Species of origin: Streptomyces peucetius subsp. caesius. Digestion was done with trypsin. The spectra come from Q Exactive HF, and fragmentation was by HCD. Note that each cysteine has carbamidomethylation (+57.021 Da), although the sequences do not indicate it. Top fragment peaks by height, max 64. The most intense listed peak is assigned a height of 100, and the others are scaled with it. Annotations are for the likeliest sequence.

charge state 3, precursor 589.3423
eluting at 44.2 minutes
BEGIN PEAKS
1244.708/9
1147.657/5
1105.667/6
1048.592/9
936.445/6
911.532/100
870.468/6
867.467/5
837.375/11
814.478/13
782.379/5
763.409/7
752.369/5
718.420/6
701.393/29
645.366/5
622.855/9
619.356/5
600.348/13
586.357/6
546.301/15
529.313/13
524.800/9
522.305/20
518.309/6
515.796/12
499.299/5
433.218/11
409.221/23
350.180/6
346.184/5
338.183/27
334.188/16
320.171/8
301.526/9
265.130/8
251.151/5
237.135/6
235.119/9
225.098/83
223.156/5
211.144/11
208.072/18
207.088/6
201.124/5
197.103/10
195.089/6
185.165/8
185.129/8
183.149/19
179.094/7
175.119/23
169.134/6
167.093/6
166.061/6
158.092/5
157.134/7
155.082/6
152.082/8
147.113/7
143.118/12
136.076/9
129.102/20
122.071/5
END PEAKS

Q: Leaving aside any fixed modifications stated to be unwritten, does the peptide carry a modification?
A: No modification to report.

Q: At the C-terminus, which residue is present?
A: R (arginine).

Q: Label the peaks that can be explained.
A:
175.119,y1+
529.313,y5+
600.348,y6+
701.393,y7+
814.478,y8+
911.532,y9+
1048.592,y10+
524.800,y10++
1147.657,y11+
1244.708,y12+
622.855,y12++
225.098,b2+
338.183,b3+
409.221,b4+
522.305,b5+
619.356,b6+
718.420,b7+
158.092,y1-NH3+
515.796,y10-H2O++
207.088,b2-H2O+
320.171,b3-H2O+
197.103,a2+
155.082,internal-GP
157.134,internal-LA-CO
183.149,internal-LP-CO
185.129,internal-LA
201.124,internal-SL
211.144,internal-LP
223.156,internal-HL-CO
235.119,internal-HP
237.135,internal-VH
251.151,internal-HL
334.188,internal-PVH

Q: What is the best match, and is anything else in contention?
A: SHLALPVHPLTAGPSLR
Match probability: 99%